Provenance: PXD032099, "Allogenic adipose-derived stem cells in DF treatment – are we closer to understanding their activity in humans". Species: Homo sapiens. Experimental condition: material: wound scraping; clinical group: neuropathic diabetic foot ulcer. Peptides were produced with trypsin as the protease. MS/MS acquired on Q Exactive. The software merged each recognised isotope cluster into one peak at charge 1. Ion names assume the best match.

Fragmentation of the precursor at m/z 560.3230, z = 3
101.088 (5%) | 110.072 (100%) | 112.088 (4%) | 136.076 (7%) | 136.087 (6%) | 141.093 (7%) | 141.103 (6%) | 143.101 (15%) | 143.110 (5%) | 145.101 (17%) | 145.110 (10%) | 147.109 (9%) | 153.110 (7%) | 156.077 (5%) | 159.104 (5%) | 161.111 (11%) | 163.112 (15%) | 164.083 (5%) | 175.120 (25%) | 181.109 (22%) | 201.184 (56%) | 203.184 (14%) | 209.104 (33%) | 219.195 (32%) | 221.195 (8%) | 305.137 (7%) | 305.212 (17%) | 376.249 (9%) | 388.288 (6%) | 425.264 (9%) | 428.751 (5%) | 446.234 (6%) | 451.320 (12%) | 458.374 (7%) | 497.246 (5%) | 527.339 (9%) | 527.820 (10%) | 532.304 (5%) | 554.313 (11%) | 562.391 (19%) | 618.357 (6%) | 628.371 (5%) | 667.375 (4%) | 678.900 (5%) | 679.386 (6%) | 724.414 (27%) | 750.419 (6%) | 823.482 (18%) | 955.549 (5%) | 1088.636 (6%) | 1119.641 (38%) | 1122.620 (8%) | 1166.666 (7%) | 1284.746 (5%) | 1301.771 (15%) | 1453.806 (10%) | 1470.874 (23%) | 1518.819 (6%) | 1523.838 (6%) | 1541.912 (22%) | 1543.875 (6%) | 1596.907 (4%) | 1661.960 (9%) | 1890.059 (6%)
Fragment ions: Imm-H = 110.072, Imm-R-NH3 = 112.088, y1 = 175.120, a2 = 181.109, b2 = 209.104, b3-H2O = 305.137, tag ion = 305.212, y3 = 425.264, b5++ = 428.751, y6 = 724.414, y7 = 823.482, y10 = 1470.874, y11 = 1541.912
Proposed peptides:
1. HANTK(+304.21)VGLEHLR [very strong, 99%]
Modifications: an iTRAQ 8-plex tag on K5 | Chemical formula: C66[13C]7H123N24[15N]O20 | Precursor error: -6.5 ppm | Matched intensity: 38% | Cleavages seen: 6 of 11 | Protein's organism: Homo sapiens | Precursor neutral mass: 1677.947 Da